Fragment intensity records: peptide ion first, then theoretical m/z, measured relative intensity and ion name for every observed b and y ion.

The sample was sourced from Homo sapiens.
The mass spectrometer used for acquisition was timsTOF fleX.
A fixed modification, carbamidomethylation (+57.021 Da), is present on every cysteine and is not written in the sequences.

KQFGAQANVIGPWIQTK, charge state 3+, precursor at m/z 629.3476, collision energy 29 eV
829.457	64	y7
845.426	54	b8
942.541	53	y8
944.495	100	b9
1041.609	33	y9
1057.579	41	b10

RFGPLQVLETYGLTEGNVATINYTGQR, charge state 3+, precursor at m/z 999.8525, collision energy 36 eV
738.353	90	y6
847.429	51	y16++
952.485	83	y8
979.484	65	y18++
988.018	53	b18++
1023.522	33	y9
1023.536	19	b19++
1074.060	100	b20++
1122.590	42	y10
1130.602	86	b21++

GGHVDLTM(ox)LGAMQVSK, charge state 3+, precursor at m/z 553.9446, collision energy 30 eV
664.310	47	b13++
680.336	47	b7
720.371	38	y7
980.490	78	y9
1068.514	100	b11

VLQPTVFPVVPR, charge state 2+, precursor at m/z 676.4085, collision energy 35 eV
882.508	1	b8
914.546	1	y8
981.577	1	b9
1011.599	100	y9
1080.645	1	b10
1139.657	1	y10